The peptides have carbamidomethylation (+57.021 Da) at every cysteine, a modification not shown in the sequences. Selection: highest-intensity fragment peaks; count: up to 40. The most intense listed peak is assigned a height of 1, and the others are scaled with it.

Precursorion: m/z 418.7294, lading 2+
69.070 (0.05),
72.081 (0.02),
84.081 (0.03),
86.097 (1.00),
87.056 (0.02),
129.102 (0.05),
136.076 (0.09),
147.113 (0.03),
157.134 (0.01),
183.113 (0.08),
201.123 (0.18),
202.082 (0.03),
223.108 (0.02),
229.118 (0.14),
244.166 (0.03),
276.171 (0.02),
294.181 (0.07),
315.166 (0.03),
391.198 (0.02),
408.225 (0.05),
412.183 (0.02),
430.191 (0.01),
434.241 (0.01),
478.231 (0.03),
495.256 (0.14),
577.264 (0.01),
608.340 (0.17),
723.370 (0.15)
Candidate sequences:
- IDISNFK | 50%
- LDISNFK | 50%
These differ only by I and L, which have the same mass.
Observed mass: 835.444 Da
Assignments (first sequence):
69.070 (0.05) = unassigned,
72.081 (0.02) = unassigned,
84.081 (0.03) = immonium K-17,
86.097 (1.00) = immonium L/I,
87.056 (0.02) = immonium N,
129.102 (0.05) = y_1-18,
136.076 (0.09) = unassigned,
147.113 (0.03) = y_1,
157.134 (0.01) = unassigned,
183.113 (0.08) = unassigned,
201.123 (0.18) = a_2,
202.082 (0.03) = int(SN),
223.108 (0.02) = unassigned,
229.118 (0.14) = b_2,
244.166 (0.03) = unassigned,
276.171 (0.02) = y_2-18,
294.181 (0.07) = y_2,
315.166 (0.03) = int(ISN),
391.198 (0.02) = y_3-17,
408.225 (0.05) = y_3,
412.183 (0.02) = unassigned,
430.191 (0.01) = int(DISN),
434.241 (0.01) = unassigned,
478.231 (0.03) = y_4-17,
495.256 (0.14) = y_4,
577.264 (0.01) = unassigned,
608.340 (0.17) = y_5,
723.370 (0.15) = y_6

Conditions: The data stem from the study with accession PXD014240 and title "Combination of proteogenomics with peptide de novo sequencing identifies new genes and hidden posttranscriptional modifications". The sample analysed here came from Sordaria macrospora. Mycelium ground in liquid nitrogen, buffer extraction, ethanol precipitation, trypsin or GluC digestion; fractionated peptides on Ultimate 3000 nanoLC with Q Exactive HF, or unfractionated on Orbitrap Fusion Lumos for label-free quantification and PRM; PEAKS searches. Sample conditions: strain: R19027 (wild type); genotype: wild type; genome: PRJNA391581; material: mycelium; time: 7 days; medium: BMM liquid medium; method: trypsin digestion, pH 8. Digestion: trypsin.